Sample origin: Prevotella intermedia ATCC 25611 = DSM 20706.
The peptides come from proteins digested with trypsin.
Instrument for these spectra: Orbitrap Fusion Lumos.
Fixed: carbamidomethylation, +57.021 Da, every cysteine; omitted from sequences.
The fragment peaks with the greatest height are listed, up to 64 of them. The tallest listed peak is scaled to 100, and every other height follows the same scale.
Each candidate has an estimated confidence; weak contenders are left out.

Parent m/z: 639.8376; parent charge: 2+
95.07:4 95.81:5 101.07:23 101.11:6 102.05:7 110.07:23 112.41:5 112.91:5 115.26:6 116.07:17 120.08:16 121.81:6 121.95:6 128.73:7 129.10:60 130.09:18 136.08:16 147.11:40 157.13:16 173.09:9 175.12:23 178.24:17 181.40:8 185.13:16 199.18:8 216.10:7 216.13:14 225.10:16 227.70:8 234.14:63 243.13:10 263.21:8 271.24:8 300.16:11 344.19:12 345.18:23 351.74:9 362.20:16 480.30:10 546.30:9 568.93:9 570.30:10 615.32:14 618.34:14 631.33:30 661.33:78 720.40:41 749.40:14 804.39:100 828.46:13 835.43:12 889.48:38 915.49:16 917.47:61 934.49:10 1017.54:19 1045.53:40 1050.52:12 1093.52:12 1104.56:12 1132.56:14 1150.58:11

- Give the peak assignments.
  y1 +K at 147.11, y2 +S at 234.14, y3 +Q at 362.20, y5 +E[Methyl]L at 618.34, b4 at 546.30, b5 +D at 661.33, b6 +E[Methyl] at 804.39, b7 +L at 917.47, b8 +Q at 1045.53, b9 +S at 1132.56, y1-H2O at 129.10, y1-NH3 at 130.09, y2-H2O at 216.13, y3-H2O at 344.19, y3-NH3 at 345.18, y9-H2O at 1104.56, a7 at 889.48, a8 at 1017.54, prec-NH3²⁺ at 631.33, QS internal at 216.10, EL internal at 243.13, Imm-Q at 101.07, Imm-K at 101.11, Imm-E at 102.05, Imm-F at 120.08

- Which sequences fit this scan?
  RFELDE[Methyl]LQSK, probability 90%

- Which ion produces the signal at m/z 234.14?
  At m/z 234.14: y2, corresponding to the last 2 residues (SK), charge 1+.